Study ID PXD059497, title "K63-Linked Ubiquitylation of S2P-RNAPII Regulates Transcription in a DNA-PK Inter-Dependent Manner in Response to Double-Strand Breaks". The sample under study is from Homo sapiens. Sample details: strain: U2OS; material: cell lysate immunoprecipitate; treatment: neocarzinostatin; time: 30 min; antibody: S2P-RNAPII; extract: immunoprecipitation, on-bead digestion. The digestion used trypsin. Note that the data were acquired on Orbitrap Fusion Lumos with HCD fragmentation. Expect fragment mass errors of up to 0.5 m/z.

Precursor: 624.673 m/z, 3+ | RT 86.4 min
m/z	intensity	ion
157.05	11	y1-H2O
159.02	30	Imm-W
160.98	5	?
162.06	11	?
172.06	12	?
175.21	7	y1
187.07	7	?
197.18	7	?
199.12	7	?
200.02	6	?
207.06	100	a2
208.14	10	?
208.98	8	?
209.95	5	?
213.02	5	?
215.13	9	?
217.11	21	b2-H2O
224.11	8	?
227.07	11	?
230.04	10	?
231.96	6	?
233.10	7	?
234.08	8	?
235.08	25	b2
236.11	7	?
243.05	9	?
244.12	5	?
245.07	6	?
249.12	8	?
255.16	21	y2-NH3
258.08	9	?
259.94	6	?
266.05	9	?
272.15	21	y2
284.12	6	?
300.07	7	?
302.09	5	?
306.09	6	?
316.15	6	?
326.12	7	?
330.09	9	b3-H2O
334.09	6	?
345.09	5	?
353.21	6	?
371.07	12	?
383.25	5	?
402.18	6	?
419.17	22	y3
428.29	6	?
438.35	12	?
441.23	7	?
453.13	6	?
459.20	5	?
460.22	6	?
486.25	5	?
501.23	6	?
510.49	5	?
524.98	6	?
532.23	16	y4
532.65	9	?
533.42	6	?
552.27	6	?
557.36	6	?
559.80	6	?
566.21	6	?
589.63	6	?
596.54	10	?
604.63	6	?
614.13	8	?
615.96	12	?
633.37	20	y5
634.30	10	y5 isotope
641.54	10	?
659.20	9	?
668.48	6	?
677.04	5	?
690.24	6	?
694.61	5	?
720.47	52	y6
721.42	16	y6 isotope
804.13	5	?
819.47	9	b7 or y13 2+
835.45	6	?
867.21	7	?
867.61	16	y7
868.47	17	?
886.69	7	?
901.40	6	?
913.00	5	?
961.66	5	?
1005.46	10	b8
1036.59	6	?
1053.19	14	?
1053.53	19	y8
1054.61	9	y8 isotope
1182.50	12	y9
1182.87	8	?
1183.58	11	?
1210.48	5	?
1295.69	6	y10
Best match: SFLTKLEWFSTLFPR [very high]
Elemental formula: C92H134N20O22 | Calculated monoisotopic mass: 1870.9982 Da | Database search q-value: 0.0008 | Protein match: Pre-mRNA-splicing factor 38B (PRPF38B, Q5VTL8) | Observed mass: 1870.997 Da | Residues the ladder does not order: S1-F2, L3-K5